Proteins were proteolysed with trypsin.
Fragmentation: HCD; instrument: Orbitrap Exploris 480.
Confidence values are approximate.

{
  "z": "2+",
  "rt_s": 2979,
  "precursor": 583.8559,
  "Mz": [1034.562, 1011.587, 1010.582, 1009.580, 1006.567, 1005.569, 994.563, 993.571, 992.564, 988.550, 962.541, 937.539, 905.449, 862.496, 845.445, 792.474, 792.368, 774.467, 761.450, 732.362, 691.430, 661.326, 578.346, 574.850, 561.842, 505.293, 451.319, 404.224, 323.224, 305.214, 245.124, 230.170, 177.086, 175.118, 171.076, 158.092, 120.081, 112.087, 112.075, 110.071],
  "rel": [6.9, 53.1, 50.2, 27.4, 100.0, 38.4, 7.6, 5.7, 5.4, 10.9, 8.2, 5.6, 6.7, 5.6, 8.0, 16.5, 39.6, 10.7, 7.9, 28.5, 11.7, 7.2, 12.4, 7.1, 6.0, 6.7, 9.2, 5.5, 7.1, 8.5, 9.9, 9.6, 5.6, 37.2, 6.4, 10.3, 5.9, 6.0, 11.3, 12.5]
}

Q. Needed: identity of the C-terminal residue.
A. Residue: arginine (R).

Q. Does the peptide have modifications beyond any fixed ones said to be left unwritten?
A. Yes, a TMTpro tag on the N-terminus.

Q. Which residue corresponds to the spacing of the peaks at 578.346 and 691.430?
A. The separation is 113.084, consistent with leucine or isoleucine (L/I) at residue mass 113.084.

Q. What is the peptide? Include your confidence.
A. (tmtpro)-TATLTISR
Conf.: 99%

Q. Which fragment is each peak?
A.
112.09	imm R-NH3
158.09	y1-NH3
175.12	y1
245.12	y2-NH3
305.21	intact tag
574.85	precursor-H2O²⁺
578.35	b3
691.43	b4
761.45	y7
774.47	b5-H2O
792.47	b5

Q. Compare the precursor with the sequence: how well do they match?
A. From the calculated m/z, 583.8568, an error of -1.6 ppm follows.

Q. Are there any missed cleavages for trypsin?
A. Missed sites: 0.

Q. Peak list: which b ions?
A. b3, b4 and b5.